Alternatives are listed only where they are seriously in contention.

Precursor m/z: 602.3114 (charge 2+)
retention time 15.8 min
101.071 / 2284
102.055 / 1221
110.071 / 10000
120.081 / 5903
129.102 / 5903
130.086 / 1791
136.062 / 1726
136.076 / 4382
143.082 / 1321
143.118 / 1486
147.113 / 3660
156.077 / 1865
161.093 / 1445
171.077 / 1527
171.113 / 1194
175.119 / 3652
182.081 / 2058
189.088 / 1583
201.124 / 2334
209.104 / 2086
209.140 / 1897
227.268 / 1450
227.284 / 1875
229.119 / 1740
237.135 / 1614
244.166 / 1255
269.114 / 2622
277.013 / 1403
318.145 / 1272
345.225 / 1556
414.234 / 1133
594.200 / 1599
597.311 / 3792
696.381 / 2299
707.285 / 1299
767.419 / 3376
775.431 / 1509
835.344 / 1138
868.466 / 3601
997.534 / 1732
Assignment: TSFTAVHDVAR
Match probability: 0.99
Mods: none
Calculated monoisotopic mass: 1202.6044 Da
Precursor error: +3.2 ppm
Matched intensity: 48%
Backbone bonds with an ion: 7 of 10
Termini: one end was not made by the enzyme
Order not fixed by the main ion series: T1-S2, H7-D8, V9-A10
Fragment matches:
101.071 / 2284 <?>
102.055 / 1221 <?>
110.071 / 10000 <immonium H>
120.081 / 5903 <immonium F>
129.102 / 5903 <?>
130.086 / 1791 <?>
136.062 / 1726 <?>
136.076 / 4382 <?>
143.082 / 1321 <?>
143.118 / 1486 <int. AV-CO>
147.113 / 3660 <?>
156.077 / 1865 <?>
161.093 / 1445 <a2>
171.077 / 1527 <b2-H2O>
171.113 / 1194 <int. AV>
175.119 / 3652 <y1>
182.081 / 2058 <?>
189.088 / 1583 <b2>
201.124 / 2334 <?>
209.104 / 2086 <?>
209.140 / 1897 <int. VH-CO>
227.268 / 1450 <?>
227.284 / 1875 <?>
229.119 / 1740 <?>
237.135 / 1614 <int. VH>
244.166 / 1255 <?>
269.114 / 2622 <?>
277.013 / 1403 <?>
318.145 / 1272 <b3-H2O>
345.225 / 1556 <y3>
414.234 / 1133 <?>
594.200 / 1599 <?>
597.311 / 3792 <y5>
696.381 / 2299 <y6>
707.285 / 1299 <?>
767.419 / 3376 <y7>
775.431 / 1509 <?>
835.344 / 1138 <?>
868.466 / 3601 <y8>
997.534 / 1732 <?>

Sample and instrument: Enzymatic digestion was performed using trypsin. Method used for fragmentation: HCD.